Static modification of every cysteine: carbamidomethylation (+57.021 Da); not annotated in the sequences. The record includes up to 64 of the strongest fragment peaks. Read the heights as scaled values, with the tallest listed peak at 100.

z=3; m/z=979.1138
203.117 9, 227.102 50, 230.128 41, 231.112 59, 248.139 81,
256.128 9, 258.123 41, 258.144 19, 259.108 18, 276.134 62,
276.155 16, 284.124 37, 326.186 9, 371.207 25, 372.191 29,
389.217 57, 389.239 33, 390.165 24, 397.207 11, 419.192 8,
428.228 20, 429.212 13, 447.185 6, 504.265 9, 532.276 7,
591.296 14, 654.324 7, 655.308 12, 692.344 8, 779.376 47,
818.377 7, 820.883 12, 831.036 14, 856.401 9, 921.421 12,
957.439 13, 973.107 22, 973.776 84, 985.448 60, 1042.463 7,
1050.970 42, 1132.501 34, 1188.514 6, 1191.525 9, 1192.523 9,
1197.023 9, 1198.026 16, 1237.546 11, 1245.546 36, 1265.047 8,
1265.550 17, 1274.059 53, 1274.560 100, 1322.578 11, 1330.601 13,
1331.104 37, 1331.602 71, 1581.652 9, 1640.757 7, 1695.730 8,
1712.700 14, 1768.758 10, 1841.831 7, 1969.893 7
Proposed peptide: QFLGPEYMGAMASLRQCTDSTSDLEK
P(correct): 99%
Molecular formula: C123H195N33O44S3; Error: -0.1 ppm; Bond coverage: 14 of 25; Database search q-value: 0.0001
What each peak is: 227.102 is int. PE, 248.139 is a2, 258.123 is b2-H2O, 258.144 is y2-H2O, 259.108 is b2-NH3, 276.134 is b2, 276.155 is y2, 284.124 is int. GPE, 371.207 is b3-H2O, 372.191 is b3-NH3, 389.217 is b3, 389.239 is y3, 390.165 is int. PEY, 397.207 is int. LGPE, 428.228 is b4-H2O, 429.212 is b4-NH3, 447.185 is int. GPEY, 504.265 is y4, 591.296 is y5, 654.324 is b6-H2O, 655.308 is b6-NH3, 692.344 is y6, 779.376 is y7, 818.377 is b7-NH3, 921.421 is y16(2+), 973.107 is p-H2O(3+), 985.448 is y18(2+), 1042.463 is y19-NH3(2+), 1050.970 is y19(2+), 1132.501 is y20(2+), 1188.514 is y21-NH3(2+), 1197.023 is y21(2+), 1245.546 is y22(2+), 1265.047 is b23-H2O(2+), 1265.550 is b23-H2O(2+)+i, 1274.059 is b23(2+), 1274.560 is b23(2+)+i, 1330.601 is b24(2+), 1331.104 is b24(2+)+i, 1331.602 is b24(2+)+2i, 1841.831 is y16, 1969.893 is y18

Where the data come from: The biological source of the sample is Sparus aurata. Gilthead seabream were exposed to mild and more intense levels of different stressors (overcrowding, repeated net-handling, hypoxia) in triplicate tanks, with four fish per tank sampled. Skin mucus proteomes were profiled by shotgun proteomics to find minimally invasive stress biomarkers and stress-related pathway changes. Sample conditions: material: skin mucus; treatment: hypoxia. The protease here was trypsin. Recorded on Q Exactive.